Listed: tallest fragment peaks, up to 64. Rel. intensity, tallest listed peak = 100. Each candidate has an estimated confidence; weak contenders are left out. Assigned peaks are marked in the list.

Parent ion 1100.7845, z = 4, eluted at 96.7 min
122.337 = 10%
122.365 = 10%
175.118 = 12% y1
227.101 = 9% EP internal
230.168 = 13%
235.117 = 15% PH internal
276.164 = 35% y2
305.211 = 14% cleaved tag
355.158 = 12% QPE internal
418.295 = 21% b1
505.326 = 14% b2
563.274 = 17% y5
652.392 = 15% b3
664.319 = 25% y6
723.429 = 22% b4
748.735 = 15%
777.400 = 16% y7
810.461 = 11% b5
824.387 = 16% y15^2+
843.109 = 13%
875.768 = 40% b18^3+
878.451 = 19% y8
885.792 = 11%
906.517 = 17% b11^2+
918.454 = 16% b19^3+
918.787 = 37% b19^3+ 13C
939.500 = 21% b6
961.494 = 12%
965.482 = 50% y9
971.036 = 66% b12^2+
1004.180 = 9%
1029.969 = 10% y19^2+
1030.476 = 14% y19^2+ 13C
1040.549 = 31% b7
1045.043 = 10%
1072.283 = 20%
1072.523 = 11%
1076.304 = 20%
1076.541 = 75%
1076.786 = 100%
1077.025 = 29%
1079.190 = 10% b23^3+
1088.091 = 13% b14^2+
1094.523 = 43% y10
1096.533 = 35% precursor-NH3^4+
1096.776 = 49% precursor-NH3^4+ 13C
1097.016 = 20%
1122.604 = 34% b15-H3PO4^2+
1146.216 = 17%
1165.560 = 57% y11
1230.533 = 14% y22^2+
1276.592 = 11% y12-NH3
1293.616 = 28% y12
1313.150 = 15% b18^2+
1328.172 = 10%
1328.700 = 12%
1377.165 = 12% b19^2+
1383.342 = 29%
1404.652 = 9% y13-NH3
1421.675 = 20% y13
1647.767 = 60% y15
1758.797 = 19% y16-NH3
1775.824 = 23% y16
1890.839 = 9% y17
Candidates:
- (tmtpro)-LSFASETPLEK(tmtpro)EPHS(ph)PADQPEQQAESTLTSAETR [near certain, 99%]
Modifications: a TMTpro tag on the N-terminus, a TMTpro tag on K11 and phosphorylation on S15
Formula: C173[13C]14H298N45[15N]4O70P
Precursor error: -6.0 ppm
Explained intensity: 70%
Bonds covered: 25 of 33
Taxon: Homo sapiens
Neutral mass: 4399.109 Da

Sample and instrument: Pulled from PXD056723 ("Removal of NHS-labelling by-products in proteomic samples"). Organisms in this study: Homo sapiens and Bos taurus. Conditions of this sample: strain: Expi293; material: cell line tryptic peptides; treatment: pooled quench conditions; extract: phosphopeptide enriched (Zr IMAC); pooled channels: Tris, hydroxylamine, methylamine quench. The proteins underwent trypsin digestion. Acquired on Orbitrap Ascend with HCD.